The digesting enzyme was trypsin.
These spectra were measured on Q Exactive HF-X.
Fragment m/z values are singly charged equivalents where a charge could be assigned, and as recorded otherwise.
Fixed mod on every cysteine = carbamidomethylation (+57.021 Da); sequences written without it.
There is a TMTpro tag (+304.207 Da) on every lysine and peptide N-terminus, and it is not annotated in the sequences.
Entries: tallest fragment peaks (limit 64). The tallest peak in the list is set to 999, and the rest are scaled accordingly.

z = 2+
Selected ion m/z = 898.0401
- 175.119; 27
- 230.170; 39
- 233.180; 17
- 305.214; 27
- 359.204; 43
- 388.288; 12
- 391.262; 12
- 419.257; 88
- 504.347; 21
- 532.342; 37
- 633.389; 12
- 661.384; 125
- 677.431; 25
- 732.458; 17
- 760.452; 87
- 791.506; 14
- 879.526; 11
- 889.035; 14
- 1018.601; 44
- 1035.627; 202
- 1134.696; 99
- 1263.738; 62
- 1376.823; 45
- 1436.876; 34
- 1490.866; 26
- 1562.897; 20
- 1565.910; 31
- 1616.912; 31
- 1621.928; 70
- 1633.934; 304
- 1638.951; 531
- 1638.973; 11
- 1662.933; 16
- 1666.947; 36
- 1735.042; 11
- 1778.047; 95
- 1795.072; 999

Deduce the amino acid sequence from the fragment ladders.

At charge 2+, a precursor m/z of 898.0401 gives a neutral mass of 1794.066 Da.

y series | from C-terminus | start H2O + H+ (19.018):
y1 175.119: +156.101 = R
y3 359.204: +184.085 = a gap (could be P + S, in either order)
y4 791.506: +432.302 = K(+304.21)
y6 1035.627: +244.121 = a gap (could be F + P, or L/I + M, in either order)
y7 1134.696: +99.069 = V
y8 1263.738: +129.042 = E
y9 1376.823: +113.085 = L/I
How far from the last y ion to MH+? 418.25 = N with the terminal +304.21

Stepping through the b ions from the N-terminus, beginning from a proton (1.007):
b1 419.257: +418.250 = N with the terminal +304.21
b2 532.342: +113.085 = L/I
b3 661.384: +129.042 = E
b4 760.452: +99.068 = V
b 1436.876: +676.424 = an unassigned stretch
Remaining mass between the last b ion and MH+ - H2O: 340.19 = an unassigned stretch

Partial sequence: NLEV<244.121>K<184.085>R. Each L may be isoleucine.

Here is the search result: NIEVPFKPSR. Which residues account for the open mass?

244.121 Da is PF, whose residues add up to 244.121.
184.085 Da is PS, whose residues add up to 184.085.
The whole peptide comes to 1794.065 Da, against 1794.066 measured.

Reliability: high
Fragment annotation: y1 (175.12) | cleaved tag (305.21) | y3 (359.20) | a1 (391.26) | b1 (419.26) | a2 (504.35) | b2 (532.34) | a3 (633.39) | b3 (661.38) | int. PFK (677.43) | a4 (732.46) | b4 (760.45) | y4 (791.51) | parent-H2O²⁺ (889.04) | y6-NH3 (1018.60) | y6 (1035.63) | y7 (1134.70) | y8 (1263.74) | y9 (1376.82) | b7 (1436.88) | parent (1795.07)